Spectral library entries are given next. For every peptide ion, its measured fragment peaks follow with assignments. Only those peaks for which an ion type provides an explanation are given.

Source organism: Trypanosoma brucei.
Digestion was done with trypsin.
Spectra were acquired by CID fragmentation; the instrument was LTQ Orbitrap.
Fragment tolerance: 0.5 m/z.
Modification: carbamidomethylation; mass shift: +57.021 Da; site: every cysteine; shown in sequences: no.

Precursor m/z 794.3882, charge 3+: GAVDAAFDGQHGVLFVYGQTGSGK
291.22: 18 <y3>
613.58: 23 <b13++>
634.49: 100 <y7>
635.50: 17 <y7 M+1>
670.11: 66 <b14++>
743.36: 46 <b15++>
874.30: 47 <b17++>
903.23: 50 <b18++>
967.42: 53 <b19++>
984.83: 21 <y19++>
1045.91: 37 <b21++>
1090.01: 92 <b22++>
1225.65: 23 <b13>
ID confidence: 0.99

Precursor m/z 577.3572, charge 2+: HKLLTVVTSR
248.14: 18 <b2-H2O>
266.20: 18 <b2>
361.30: 12 <b3-H2O>
363.33: 5 <y3>
379.37: 7 <b3>
462.51: 13 <y4>
492.53: 12 <b4>
568.34: 59 <precursor-H2O++>
662.45: 14 <y6>
663.36: 3 <y6 M+1>
775.54: 43 <y7>
776.62: 9 <y7 M+1>
791.65: 5 <b7>
888.64: 100 <y8>
889.70: 20 <y8 M+1>
892.59: 4 <b8>
1016.79: 7 <y9>
ID confidence: 0.99

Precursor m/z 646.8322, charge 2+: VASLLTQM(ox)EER
484.40: 11 <b5>
580.24: 17 <y4>
637.95: 100 <precursor-H2O++>
809.43: 62 <y6>
922.39: 20 <y7>
989.63: 11 <b9>
1118.54: 12 <b10>
1122.70: 11 <y9>
ID confidence: 0.99

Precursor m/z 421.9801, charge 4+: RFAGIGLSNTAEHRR
375.15: 41 <b3>
404.29: 99 <a4>
432.33: 39 <b4>
433.26: 11 <b4 M+1>
442.58: 28 <y7++>
485.86: 100 <y8++>
542.45: 24 <y9++>
545.30: 51 <b5>
546.17: 18 <b5 M+1>
571.04: 100 <y10++>
602.49: 26 <b6>
ID confidence: 0.99

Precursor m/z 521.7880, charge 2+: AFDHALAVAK
218.16: 28 <y2>
355.30: 61 <y7++>
388.53: 23 <y4>
412.87: 85 <y8++>
471.15: 49 <b4>
486.51: 58 <y9++>
501.36: 41 <y5>
542.10: 52 <b5>
572.48: 62 <y6>
655.43: 50 <b6>
709.62: 35 <y7>
797.43: 20 <a8>
824.47: 82 <y8>
825.44: 100 <b8>
896.57: 93 <b9>
ID confidence: 0.99

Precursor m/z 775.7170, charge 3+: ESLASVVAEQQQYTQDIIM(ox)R
548.24: 12 <y4>
569.33: 20 <b6-H2O>
656.74: 21 <y10++>
717.39: 11 <b13++>
720.73: 10 <y11++>
739.40: 17 <b8-H2O>
757.28: 85 <b8>
820.41: 53 <y13++>
870.22: 100 <y14++>
892.58: 22 <y7>
919.54: 97 <y15++>
946.05: 16 <b17++>
963.04: 42 <y16++>
1055.30: 11 <y18++ or y8>
1076.02: 18 <b19++>
ID confidence: 0.99